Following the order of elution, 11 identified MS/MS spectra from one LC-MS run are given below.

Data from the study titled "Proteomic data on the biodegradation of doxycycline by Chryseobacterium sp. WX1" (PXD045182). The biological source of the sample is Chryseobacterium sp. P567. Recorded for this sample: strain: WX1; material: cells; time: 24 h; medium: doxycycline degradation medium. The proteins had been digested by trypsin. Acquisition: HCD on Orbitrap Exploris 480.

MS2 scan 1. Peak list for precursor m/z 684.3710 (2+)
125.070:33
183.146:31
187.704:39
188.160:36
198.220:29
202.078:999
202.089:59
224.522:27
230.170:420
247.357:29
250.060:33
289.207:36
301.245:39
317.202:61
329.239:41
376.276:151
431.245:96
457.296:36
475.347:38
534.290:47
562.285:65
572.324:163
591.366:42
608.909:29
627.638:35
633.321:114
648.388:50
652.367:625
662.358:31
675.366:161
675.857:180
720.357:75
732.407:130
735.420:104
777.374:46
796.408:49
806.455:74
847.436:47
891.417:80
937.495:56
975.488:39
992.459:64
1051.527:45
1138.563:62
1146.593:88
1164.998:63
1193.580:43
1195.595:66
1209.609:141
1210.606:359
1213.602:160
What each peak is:
376.276  y1
591.366  y3
648.388  y4
735.420  y5
806.455  y6
937.495  y7
317.202  b1
431.245  b2
562.285  b3
633.321  b4
720.357  b5
777.374  b6
891.417  b7
992.459  b8
289.207  a1
534.290  a3
675.366  prec-H2O²⁺
675.857  prec-NH3²⁺
230.170  tag ion
Top candidate: [TMT6plex]-SNMASGNTK[TMT6plex] (99%)

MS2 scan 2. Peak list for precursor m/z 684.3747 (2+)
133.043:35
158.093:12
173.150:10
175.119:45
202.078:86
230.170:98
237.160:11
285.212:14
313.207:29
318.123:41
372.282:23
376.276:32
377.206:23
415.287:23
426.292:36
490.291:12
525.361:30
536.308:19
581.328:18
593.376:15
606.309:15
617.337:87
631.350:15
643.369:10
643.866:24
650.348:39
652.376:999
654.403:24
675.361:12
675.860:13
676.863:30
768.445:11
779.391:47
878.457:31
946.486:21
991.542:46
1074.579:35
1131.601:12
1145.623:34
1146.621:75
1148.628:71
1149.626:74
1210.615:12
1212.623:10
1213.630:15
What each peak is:
376.276  y1
536.308  y2
650.348  y3
779.391  y4
878.457  y5
991.542  y6
377.206  b1
490.291  b2
426.292  b2-CH4SO
525.361  b3-CH4SO
654.403  b4-CH4SO
768.445  b5-CH4SO
652.376  prec-CH4SO²⁺
675.860  prec-NH3²⁺
133.043  C(cam) immonium
230.170  tag ion
Top candidate: [TMT6plex]-M[Oxidation]LVENC[Carbamidomethyl]K[TMT6plex] (90%)

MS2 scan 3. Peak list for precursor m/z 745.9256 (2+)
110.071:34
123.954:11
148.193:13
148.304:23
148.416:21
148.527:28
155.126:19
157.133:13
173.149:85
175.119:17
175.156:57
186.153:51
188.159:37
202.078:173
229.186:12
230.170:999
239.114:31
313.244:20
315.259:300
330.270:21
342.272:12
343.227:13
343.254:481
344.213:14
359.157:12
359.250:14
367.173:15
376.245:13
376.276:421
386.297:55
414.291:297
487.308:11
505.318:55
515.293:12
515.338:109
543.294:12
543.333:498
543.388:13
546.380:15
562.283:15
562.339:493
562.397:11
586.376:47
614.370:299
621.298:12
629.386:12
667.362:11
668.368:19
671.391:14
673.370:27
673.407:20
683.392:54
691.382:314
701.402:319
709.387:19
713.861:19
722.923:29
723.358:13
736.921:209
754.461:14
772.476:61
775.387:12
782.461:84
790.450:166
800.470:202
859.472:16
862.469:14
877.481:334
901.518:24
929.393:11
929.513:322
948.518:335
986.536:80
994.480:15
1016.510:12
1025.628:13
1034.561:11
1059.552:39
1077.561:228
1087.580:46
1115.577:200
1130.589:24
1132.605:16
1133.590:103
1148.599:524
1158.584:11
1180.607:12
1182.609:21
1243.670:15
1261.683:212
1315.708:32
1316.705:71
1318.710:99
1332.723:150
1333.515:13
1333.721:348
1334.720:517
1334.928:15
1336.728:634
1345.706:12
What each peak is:
376.276  y1
505.318  y2
562.339  y3
691.382  y4
790.450  y5
877.481  y6
948.518  y7
1077.561  y8
1148.599  y9
343.254  b1
414.291  b2
543.333  b3
614.370  b4
701.402  b5
800.470  b6
929.513  b7
986.536  b8
1115.577  b9
359.250  y1-NH3
487.308  y2-H2O
673.370  y4-H2O
859.472  y6-H2O
1059.552  y8-H2O
1130.589  y9-H2O
683.392  b5-H2O
782.461  b6-H2O
315.259  a1
386.297  a2
515.338  a3
586.376  a4
673.407  a5
772.476  a6
901.518  a7
1087.580  a9
736.921  prec-H2O²⁺
359.157  internal AEAS
230.170  tag ion
Top candidate: [TMT6plex]-LAEASVEGEK[TMT6plex] (99%)

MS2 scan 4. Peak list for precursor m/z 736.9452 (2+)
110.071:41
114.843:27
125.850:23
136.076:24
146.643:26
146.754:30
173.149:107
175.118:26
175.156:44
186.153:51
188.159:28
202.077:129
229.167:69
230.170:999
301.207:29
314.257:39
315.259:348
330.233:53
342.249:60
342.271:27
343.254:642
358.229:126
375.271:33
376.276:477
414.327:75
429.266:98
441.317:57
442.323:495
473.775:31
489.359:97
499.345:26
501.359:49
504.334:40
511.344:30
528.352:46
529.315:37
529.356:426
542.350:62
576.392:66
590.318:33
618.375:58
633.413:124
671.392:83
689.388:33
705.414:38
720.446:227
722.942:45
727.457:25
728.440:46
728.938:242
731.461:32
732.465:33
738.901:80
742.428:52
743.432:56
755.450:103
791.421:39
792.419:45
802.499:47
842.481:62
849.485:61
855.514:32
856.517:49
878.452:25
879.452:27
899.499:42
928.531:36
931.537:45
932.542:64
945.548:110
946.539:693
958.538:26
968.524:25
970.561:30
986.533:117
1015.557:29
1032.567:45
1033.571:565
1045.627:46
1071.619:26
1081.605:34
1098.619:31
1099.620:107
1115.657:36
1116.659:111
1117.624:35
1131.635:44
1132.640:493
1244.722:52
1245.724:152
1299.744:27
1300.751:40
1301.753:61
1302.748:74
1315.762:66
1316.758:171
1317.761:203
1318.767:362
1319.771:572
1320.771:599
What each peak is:
376.276  y1
504.334  y2
618.375  y3
731.461  y4
802.499  y5
931.537  y6
1115.657  y8
358.229  b1
429.266  b2
542.350  b3
671.392  b4
742.428  b5
855.514  b6
330.233  a1
230.170  tag ion
Top candidate: [TMT6plex]-QAIEALNQK[TMT6plex] (90%)

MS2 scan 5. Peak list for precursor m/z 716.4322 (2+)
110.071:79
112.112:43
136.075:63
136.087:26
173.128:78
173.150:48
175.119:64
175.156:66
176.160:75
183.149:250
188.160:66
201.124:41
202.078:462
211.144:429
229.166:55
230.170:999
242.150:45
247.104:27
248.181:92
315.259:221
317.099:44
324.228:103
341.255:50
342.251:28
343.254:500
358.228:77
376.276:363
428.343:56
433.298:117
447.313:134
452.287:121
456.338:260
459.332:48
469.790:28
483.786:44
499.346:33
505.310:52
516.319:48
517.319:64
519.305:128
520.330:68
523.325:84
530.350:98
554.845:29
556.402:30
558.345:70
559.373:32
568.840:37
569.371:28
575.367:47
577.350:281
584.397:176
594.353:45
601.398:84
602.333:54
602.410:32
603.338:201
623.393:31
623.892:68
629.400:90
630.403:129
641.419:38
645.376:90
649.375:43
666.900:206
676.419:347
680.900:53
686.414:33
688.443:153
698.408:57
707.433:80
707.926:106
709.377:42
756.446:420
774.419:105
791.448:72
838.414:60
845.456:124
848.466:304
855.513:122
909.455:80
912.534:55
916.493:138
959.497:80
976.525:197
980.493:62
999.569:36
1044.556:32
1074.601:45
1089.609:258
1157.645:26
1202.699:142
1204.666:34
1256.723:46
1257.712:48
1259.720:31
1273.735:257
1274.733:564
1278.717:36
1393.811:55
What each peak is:
376.276  y1
433.298  y2
520.330  y3
577.350  y4
676.419  y5
791.448  y6
848.466  y7
976.525  y8
1089.609  y9
343.254  b1
456.338  b2
584.397  b3
641.419  b4
756.446  b5
855.513  b6
912.534  b7
999.569  b8
774.419  y6-NH3
959.497  y8-NH3
315.259  a1
428.343  a2
556.402  a3
707.433  prec-H2O²⁺
707.926  prec-NH3²⁺
230.170  tag ion
Top candidate: [TMT6plex]-LLQGDVGSGK[TMT6plex] (99%)

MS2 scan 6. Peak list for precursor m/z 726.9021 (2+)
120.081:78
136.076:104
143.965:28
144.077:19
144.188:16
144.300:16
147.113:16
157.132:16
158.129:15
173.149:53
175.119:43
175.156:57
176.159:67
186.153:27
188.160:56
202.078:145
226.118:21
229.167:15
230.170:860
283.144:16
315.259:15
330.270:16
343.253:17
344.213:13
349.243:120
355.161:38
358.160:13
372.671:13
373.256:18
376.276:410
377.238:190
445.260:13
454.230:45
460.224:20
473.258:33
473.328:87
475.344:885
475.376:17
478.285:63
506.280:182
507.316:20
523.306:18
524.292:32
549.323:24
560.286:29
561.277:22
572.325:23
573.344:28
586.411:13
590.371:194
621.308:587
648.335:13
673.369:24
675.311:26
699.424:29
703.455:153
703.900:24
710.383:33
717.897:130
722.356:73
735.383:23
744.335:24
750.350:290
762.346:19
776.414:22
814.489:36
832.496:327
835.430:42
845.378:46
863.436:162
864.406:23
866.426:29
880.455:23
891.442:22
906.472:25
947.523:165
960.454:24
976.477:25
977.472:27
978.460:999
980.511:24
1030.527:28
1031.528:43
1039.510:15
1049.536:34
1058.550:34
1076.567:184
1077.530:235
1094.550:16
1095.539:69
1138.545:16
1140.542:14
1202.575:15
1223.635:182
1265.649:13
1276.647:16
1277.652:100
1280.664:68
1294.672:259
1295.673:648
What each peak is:
376.276  y1
475.344  y2
590.371  y3
703.455  y4
832.496  y5
947.523  y6
1076.567  y7
377.238  b1
506.280  b2
621.308  b3
750.350  b4
863.436  b5
978.460  b6
1077.530  b7
573.344  y3-NH3
814.489  y5-H2O
1058.550  y7-H2O
960.454  b6-H2O
349.243  a1
478.285  a2
722.356  a4
1049.536  a7
717.897  prec-H2O²⁺
358.160  internal DEL
120.081  F immonium
230.170  tag ion
Top candidate: [TMT6plex]-FEDELDVK[TMT6plex] (99%)

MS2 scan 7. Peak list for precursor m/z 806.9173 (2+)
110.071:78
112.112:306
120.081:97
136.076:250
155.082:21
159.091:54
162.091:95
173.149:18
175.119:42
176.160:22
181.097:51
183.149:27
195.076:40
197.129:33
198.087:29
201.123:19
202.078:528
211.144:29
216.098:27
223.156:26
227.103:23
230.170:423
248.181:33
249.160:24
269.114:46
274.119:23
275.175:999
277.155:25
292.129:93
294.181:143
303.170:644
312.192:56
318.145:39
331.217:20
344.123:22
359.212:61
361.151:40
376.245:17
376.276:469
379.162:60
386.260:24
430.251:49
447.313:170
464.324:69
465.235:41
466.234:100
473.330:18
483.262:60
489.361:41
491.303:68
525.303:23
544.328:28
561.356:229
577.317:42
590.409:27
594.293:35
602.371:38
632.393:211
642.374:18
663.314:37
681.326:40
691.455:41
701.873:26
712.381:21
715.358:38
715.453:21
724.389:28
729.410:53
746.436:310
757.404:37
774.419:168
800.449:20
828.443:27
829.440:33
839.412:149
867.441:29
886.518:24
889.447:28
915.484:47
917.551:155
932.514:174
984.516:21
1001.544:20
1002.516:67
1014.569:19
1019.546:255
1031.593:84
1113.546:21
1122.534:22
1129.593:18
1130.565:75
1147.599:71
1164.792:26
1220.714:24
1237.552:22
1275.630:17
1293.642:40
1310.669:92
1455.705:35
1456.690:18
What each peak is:
376.276  y1
491.303  y2
774.419  y5
889.447  y6
359.212  b1
430.251  b2
577.317  b3
724.389  b4
839.412  b5
1122.534  b8
1237.552  b9
331.217  a1
120.081  F immonium
230.170  tag ion
Top candidate: [TMT6plex]-EAFFDPADDK[TMT6plex] (90%)

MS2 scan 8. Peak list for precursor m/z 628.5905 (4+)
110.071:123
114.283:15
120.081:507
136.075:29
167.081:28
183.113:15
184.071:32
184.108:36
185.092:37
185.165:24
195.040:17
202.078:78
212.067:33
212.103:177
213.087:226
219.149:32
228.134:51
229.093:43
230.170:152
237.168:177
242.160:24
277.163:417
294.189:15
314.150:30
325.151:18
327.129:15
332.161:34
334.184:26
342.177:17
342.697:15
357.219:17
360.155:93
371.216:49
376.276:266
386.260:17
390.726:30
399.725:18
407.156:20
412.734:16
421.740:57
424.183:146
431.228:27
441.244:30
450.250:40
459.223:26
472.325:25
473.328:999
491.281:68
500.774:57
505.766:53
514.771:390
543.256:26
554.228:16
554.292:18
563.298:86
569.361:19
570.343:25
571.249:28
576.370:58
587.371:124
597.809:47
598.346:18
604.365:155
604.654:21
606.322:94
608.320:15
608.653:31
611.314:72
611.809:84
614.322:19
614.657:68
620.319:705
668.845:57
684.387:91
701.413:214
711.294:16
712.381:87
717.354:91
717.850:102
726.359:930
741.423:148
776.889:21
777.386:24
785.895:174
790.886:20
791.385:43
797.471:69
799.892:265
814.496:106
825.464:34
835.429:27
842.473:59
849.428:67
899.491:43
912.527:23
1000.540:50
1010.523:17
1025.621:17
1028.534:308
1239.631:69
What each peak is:
376.276  y1
473.328  y2
237.168  y2²⁺
587.371  y3
294.189  y3²⁺
701.413  y4
814.496  y5
491.281  b2
604.365  b3
741.423  b4
371.216  b4²⁺
842.473  b5
421.740  b5²⁺
899.491  b6
450.250  b6²⁺
1028.534  b7
514.771  b7²⁺
563.298  b8²⁺
1239.631  b9
620.319  b9²⁺
668.845  b10²⁺
726.359  b11²⁺
799.892  b12²⁺
849.428  b13²⁺
569.361  y3-H2O
570.343  y3-NH3
684.387  y4-NH3
342.697  y4-NH3²⁺
797.471  y5-NH3
412.734  b5-H2O²⁺
441.244  b6-H2O²⁺
1010.523  b7-H2O
505.766  b7-H2O²⁺
554.292  b8-H2O²⁺
611.314  b9-H2O²⁺
611.809  b9-NH3²⁺
717.354  b11-H2O²⁺
717.850  b11-NH3²⁺
790.886  b12-H2O²⁺
791.385  b12-NH3²⁺
576.370  a3
1000.540  a7
184.108  internal PN-CO
185.092  internal PD-CO
212.103  internal PN
213.087  internal PD
228.134  internal NI
229.093  internal NN
327.129  internal NPD
342.177  internal LNN
360.155  internal PDF
424.183  internal PNPD
459.223  internal PDFV
571.249  internal PNPDF
110.071  H immonium
120.081  F immonium
230.170  tag ion
Top candidate: [TMT6plex]-FNIHTGEPNPDFVLNNPK[TMT6plex] (99%)

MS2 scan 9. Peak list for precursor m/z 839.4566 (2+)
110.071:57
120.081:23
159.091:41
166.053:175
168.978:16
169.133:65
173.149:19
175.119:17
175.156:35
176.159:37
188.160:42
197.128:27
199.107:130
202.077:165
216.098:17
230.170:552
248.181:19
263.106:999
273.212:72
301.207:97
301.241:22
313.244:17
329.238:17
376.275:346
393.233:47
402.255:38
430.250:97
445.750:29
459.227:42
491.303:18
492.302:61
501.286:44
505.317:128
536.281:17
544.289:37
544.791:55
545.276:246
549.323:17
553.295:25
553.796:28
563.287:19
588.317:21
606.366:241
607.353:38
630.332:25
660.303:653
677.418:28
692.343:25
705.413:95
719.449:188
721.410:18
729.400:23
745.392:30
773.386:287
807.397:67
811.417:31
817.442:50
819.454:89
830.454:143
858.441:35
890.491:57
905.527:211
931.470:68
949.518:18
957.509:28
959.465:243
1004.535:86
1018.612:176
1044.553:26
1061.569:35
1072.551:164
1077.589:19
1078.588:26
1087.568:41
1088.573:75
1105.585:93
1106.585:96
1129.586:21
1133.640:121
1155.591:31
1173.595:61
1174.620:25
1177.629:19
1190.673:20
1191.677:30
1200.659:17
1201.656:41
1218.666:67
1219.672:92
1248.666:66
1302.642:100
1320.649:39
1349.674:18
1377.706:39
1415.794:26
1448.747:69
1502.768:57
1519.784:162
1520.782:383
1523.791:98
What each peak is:
376.275  y1
491.303  y2
721.410  y4
949.518  y6
1177.629  y8
1349.674  y10
329.238  b1
501.286  b3
630.332  b4
729.400  b5
858.441  b6
957.509  b7
1302.642  b10
301.241  a1
830.454  prec-H2O²⁺
230.170  tag ion
Top candidate: [TMT6plex]-VGDEVEVMVDK[TMT6plex] (90%)

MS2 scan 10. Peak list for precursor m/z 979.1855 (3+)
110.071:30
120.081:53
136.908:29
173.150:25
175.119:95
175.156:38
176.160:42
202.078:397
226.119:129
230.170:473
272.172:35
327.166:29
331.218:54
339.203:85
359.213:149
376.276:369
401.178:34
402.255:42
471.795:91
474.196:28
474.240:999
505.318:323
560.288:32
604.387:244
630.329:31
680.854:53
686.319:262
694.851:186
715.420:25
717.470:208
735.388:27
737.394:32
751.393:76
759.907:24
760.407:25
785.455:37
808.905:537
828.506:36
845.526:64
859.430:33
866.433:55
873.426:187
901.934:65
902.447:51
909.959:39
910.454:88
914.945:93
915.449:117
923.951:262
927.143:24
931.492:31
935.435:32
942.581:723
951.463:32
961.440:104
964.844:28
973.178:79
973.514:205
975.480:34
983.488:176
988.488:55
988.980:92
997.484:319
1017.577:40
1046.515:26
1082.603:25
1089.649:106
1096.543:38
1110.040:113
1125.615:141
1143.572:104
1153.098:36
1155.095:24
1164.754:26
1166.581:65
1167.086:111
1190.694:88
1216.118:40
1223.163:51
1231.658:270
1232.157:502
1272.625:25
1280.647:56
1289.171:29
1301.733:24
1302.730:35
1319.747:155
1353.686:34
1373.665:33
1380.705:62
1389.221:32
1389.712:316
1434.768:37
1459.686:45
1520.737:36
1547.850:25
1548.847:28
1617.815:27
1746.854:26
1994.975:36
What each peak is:
376.276  y1
505.318  y2
604.387  y3
717.470  y4
845.526  y5
942.581  y6
471.795  y6²⁺
1089.649  y7
1190.694  y8
1319.747  y9
1434.768  y10
1547.850  y11
1017.577  y13²⁺
1125.615  y15²⁺
1231.658  y17²⁺
1289.171  y18²⁺
359.213  b1
474.240  b2
686.319  b4
630.329  b7²⁺
694.851  b8²⁺
751.393  b9²⁺
808.905  b10²⁺
873.426  b11²⁺
923.951  b12²⁺
997.484  b13²⁺
1110.040  b15²⁺
1166.581  b16²⁺
1216.118  b17²⁺
1280.647  b18²⁺
828.506  y5-NH3
1301.733  y9-H2O
914.945  b12-H2O²⁺
988.488  b13-H2O²⁺
988.980  b13-NH3²⁺
331.218  a1
973.178  prec-H2O³⁺
973.514  prec-NH3³⁺
226.119  internal PQ
339.203  internal PQL
715.420  internal K[TMT6plex]ELD
120.081  F immonium
230.170  tag ion
915.449  b12-H2O²⁺ iso1
1167.086  b16²⁺ iso1
1232.157  y17²⁺ iso1
1302.730  y9-H2O iso1
1548.847  y11 iso1
Top candidate: [TMT6plex]-EDPDSEK[TMT6plex]ELDETFPQLVEK[TMT6plex] (99%)

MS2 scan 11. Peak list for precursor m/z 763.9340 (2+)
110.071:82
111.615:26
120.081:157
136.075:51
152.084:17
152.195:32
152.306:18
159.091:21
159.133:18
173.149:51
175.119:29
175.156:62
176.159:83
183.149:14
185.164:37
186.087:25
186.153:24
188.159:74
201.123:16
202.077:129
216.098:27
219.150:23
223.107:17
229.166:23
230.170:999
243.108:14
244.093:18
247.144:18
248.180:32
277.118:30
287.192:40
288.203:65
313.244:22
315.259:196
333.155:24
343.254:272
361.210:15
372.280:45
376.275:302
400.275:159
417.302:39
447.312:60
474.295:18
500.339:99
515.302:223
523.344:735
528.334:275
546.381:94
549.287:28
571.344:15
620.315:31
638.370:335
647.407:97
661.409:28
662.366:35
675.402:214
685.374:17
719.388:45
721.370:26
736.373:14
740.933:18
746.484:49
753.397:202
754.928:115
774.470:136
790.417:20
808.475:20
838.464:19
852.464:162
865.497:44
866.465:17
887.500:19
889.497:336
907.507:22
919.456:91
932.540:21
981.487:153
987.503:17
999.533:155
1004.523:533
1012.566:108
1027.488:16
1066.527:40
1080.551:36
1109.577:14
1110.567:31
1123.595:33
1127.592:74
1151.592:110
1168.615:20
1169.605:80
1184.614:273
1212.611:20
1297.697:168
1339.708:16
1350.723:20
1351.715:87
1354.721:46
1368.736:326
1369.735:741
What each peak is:
376.275  y1
523.344  y2
638.370  y3
753.397  y4
852.464  y5
999.533  y6
1127.592  y7
1184.614  y8
343.254  b1
400.275  b2
528.334  b3
675.402  b4
774.470  b5
889.497  b6
1004.523  b7
1151.592  b8
736.373  y4-NH3
1109.577  y7-H2O
1110.567  y7-NH3
987.503  b7-NH3
315.259  a1
372.280  a2
500.339  a3
647.407  a4
1123.595  a8
754.928  prec-H2O²⁺
186.087  internal GQ
219.150  internal FV-CO
247.144  internal FV
333.155  internal GQF
120.081  F immonium
230.170  tag ion
Top candidate: [TMT6plex]-LGQFVDDFK[TMT6plex] (99%)